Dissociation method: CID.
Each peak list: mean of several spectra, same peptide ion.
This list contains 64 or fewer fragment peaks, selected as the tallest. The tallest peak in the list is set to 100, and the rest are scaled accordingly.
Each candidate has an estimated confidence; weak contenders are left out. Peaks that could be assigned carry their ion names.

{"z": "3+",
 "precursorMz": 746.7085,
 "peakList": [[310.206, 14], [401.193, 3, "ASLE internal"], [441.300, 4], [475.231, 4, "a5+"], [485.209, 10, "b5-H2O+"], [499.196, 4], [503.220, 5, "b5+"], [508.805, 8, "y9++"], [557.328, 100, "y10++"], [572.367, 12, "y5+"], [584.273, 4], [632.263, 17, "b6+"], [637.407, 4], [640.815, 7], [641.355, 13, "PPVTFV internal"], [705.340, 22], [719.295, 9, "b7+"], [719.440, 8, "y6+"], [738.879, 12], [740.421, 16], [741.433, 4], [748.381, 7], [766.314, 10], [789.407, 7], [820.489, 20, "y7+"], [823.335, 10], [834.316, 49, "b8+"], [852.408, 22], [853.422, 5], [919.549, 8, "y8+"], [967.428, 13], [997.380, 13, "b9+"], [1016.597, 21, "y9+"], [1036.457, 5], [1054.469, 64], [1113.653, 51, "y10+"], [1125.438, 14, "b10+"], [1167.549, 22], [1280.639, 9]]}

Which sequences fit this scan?
AC(+57.02)ASLESDYQPPVTFVVVQK
Conf.: very strong

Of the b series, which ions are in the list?
b5, b6, b7, b8, b9 and b10.

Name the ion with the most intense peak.
The m/z 557.328 peak is y10++, meaning the last 10 residues (PPVTFVVVQK), charge 2+.